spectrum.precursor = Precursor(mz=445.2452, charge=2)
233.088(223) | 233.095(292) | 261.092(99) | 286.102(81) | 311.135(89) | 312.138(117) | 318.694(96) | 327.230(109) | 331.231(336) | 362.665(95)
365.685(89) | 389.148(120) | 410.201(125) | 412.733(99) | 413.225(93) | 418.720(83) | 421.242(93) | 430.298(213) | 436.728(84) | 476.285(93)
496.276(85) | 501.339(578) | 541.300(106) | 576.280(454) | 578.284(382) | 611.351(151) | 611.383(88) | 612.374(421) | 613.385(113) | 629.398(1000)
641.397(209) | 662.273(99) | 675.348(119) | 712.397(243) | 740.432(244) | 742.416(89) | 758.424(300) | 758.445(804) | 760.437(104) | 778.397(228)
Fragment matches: 233.095 [a2], 261.092 [b2], 331.231 [y3], 389.148 [b3], 430.298 [y4], 436.728 [precursor-NH3^2], 501.339 [y5], 612.374 [y6-NH3], 629.398 [y6], 740.432 [y7-H2O], 758.445 [y7]
Best hit: MEQAVLAK
Certainty: secure, 99%
PTMs: none; Calculated mass: 888.4739 Da; Error: +2.2 ppm; Intensity explained: 50%; Bond coverage: 5 of 7; Protein match: Indolepyruvate oxidoreductase subunit IorA (NEF87_005012, A0ABY6I2C8)

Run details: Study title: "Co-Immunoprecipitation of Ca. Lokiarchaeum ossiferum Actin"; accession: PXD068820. The origin of the sample is Candidatus Lokiarchaeum ossiferum. Sample conditions: material: formaldehyde-crosslinked cell lysate; treatment: IgG beads (control); extract: immunoprecipitation, on-bead digest. The proteins underwent trypsin digestion. The instrument in this experiment was timsTOF HT.